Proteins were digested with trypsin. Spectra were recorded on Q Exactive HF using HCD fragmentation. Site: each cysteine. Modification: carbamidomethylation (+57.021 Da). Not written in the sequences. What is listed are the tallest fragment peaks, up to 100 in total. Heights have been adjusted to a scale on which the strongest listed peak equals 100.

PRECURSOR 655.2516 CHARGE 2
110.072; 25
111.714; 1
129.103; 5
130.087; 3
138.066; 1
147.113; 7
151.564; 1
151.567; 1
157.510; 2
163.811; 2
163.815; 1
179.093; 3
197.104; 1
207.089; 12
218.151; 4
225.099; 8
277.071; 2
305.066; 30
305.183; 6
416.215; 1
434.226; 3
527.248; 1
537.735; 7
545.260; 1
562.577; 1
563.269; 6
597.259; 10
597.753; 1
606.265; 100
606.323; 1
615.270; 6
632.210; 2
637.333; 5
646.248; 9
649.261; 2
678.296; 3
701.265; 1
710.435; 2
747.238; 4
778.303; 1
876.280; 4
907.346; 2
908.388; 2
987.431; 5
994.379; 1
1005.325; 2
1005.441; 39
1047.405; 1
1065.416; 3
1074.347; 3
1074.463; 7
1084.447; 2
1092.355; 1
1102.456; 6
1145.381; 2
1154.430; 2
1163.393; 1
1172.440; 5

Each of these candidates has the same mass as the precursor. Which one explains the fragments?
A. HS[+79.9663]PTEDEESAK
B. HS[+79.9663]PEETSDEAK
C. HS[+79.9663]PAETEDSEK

Choice A, HS[+79.9663]PTEDEESAK. Matched b and y ions: 16 for A, 8 for B and 6 for C.

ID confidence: secure
Fragment ions: {"606.27": "p-H3PO4++", "1005.44": "y9", "305.07": "b2", "110.07": "imm H", "207.09": "b2-H3PO4", "646.25": "p-H2O++", "147.11": "y1", "1074.46": "y10-H3PO4", "537.74": "y10-H3PO4++", "305.18": "y3", "563.27": "y5", "1172.44": "y10", "987.43": "y9-H2O", "129.10": "y1-H2O", "876.28": "b7", "218.15": "y2", "747.24": "b6", "130.09": "y1-NH3", "434.23": "y4", "1065.42": "b10-H3PO4", "678.30": "y6", "1074.35": "b9-H2O", "1005.33": "b8", "907.35": "b8-H3PO4", "1145.38": "b10-H2O", "908.39": "y8", "632.21": "b5", "1154.43": "y10-H2O", "649.26": "b6-H3PO4", "277.07": "a2", "994.38": "b9-H3PO4", "1163.39": "b10", "416.22": "y4-H2O", "701.27": "PTEDEE internal", "778.30": "b7-H3PO4", "1092.36": "b9", "545.26": "y5-H2O"}